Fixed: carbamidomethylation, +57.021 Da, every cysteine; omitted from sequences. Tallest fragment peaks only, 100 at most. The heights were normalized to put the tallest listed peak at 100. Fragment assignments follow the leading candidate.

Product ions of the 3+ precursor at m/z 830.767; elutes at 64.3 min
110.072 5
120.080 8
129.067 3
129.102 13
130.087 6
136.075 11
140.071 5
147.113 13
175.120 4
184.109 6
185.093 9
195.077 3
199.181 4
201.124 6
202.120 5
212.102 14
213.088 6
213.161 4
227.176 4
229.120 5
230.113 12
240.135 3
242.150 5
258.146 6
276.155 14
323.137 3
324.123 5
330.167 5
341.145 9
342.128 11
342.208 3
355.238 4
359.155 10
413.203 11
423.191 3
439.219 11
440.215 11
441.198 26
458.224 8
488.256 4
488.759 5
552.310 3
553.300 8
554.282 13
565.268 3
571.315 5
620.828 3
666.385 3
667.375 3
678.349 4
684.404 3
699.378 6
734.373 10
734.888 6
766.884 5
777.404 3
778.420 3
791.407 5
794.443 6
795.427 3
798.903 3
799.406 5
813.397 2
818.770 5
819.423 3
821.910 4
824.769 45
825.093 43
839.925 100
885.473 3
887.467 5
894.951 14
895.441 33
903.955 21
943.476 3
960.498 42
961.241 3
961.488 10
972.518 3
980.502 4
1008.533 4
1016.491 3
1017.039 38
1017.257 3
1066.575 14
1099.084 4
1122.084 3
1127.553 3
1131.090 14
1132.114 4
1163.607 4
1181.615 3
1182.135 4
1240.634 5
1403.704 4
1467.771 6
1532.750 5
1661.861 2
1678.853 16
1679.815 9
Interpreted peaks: 147.113 y1 +K; 276.155 y2 +E; 439.219 y3 +Y; 552.310 y4 +L; 699.378 y5 +F; 1467.771 y12; 734.373 y12^2; 791.407 y13^2 +N; 1678.853 y14 +P; 839.925 y14^2; 903.955 y15^2 +Q; 960.498 y16^2 +L; 1017.039 y17^2 +L; 1066.575 y18^2 +V; 1131.090 y19^2 +E; 1181.615 y20^2 +T; 230.113 b2 +QT; 359.155 b3 +E; 458.224 b4 +V; 571.315 b5 +L; 684.404 b6 +L; 129.102 y1-18; 130.087 y1-17; 258.146 y2-18; 894.951 y15-18^2; 895.441 y15-17^2; 1008.533 y17-17^2; 1122.084 y19-18^2; 212.102 b2-18; 213.088 b2-17; 341.145 b3-18; 342.128 b3-17; 440.215 b4-18; 441.198 b4-17; 553.300 b5-18; 554.282 b5-17; 666.385 b6-18; 667.375 b6-17; 794.443 b7-18; 795.427 b7-17; 887.467 b16-18^2; 961.488 b17-17^2; 1099.084 b19-18^2; 1163.607 b20-18^2; 202.120 a2; 824.769 prec-18^3; 825.093 prec-17^3; 185.093 internal PS; 199.181 internal LL-28; 201.124 internal EV-28; 213.161 internal VL; 227.176 internal LL; 229.120 internal EV; 242.150 internal LQ; 330.167 internal TEV; 120.080 Imm-F; 136.075 Imm-Y
Rank 1: QTEVLLQPNPSARVEEFLYEK
Confidence in the match: 0.99
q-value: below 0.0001
Observed mass: 2489.279 Da

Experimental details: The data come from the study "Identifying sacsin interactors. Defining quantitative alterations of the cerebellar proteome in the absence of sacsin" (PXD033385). The study's record names Homo sapiens and Mus musculus. Sample details: strain: C57BL/6; material: cerebellum; genotype: wild type; extract: whole tissue lysate (8 M urea); method: Orbitrap Exploris 480. Proteins were proteolysed with trypsin. Peptide fragmentation: HCD.